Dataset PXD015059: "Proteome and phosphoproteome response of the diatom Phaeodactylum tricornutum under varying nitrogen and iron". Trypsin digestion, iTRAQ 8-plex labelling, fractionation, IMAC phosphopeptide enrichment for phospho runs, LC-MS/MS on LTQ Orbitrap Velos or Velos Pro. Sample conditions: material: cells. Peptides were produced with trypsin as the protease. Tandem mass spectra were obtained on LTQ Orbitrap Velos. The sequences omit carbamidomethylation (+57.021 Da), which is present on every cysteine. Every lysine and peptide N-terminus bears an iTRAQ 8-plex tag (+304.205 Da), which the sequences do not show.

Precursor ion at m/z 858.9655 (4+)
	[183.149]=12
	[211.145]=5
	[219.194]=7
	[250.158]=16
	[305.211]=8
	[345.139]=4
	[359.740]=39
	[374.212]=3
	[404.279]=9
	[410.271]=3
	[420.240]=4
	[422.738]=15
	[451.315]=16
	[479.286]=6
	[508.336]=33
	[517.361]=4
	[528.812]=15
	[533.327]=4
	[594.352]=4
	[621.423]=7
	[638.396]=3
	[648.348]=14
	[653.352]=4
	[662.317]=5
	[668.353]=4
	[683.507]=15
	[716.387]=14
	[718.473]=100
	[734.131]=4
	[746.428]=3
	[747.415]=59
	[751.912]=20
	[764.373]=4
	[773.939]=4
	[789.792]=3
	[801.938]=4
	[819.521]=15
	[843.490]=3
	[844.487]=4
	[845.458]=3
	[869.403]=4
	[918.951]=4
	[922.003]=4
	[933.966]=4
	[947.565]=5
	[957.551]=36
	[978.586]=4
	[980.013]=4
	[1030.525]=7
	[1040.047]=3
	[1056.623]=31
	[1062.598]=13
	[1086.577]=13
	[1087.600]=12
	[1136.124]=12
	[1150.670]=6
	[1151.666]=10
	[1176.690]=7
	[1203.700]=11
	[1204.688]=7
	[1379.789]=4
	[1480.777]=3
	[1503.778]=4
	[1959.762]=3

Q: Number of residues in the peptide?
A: The peptide is 26 residues long.

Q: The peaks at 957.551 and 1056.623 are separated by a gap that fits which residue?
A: It works out to 99.072, which fits valine (V) (residue mass 99.068).

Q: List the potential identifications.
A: DIDVPIVFNNAGFM(ox)VTGFLDQTPIGK 99%

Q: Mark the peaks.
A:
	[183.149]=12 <PI-CO internal>
	[211.145]=5 <PI internal>
	[219.194]=7 <?>
	[250.158]=16 <?>
	[305.211]=8 <intact tag>
	[345.139]=4 <DQT internal>
	[359.740]=39 <y4^2>
	[374.212]=3 <?>
	[404.279]=9 <?>
	[410.271]=3 <y5^2>
	[420.240]=4 <b1>
	[422.738]=15 <?>
	[451.315]=16 <y1>
	[479.286]=6 <?>
	[508.336]=33 <y2>
	[517.361]=4 <?>
	[528.812]=15 <?>
	[533.327]=4 <b2>
	[594.352]=4 <?>
	[621.423]=7 <y3>
	[638.396]=3 <?>
	[648.348]=14 <b3>
	[653.352]=4 <?>
	[662.317]=5 <?>
	[668.353]=4 <?>
	[683.507]=15 <?>
	[716.387]=14 <?>
	[718.473]=100 <y4>
	[734.131]=4 <?>
	[746.428]=3 <?>
	[747.415]=59 <b4>
	[751.912]=20 <?>
	[764.373]=4 <?>
	[773.939]=4 <?>
	[789.792]=3 <?>
	[801.938]=4 <?>
	[819.521]=15 <y5>
	[843.490]=3 <?>
	[844.487]=4 <?>
	[845.458]=3 <?>
	[869.403]=4 <?>
	[918.951]=4 <?>
	[922.003]=4 <?>
	[933.966]=4 <?>
	[947.565]=5 <y6>
	[957.551]=36 <b6>
	[978.586]=4 <?>
	[980.013]=4 <?>
	[1030.525]=7 <?>
	[1040.047]=3 <?>
	[1056.623]=31 <b7>
	[1062.598]=13 <y7>
	[1086.577]=13 <?>
	[1087.600]=12 <?>
	[1136.124]=12 <?>
	[1150.670]=6 <?>
	[1151.666]=10 <?>
	[1176.690]=7 <?>
	[1203.700]=11 <b8>
	[1204.688]=7 <?>
	[1379.789]=4 <y10>
	[1480.777]=3 <?>
	[1503.778]=4 <?>
	[1959.762]=3 <?>

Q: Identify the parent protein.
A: Uncharacterized protein (PTTT1_LOCUS26271, A0A8J9X5J0), residues 136 to 161.

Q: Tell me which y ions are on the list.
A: y1, y2, y3, y4, y5, y6, y7 and y10.

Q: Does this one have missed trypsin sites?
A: Missed sites: 0.

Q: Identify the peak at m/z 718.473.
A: m/z 718.473 is labelled y4, which refers to the last 4 residues (PIGK), charge 1+.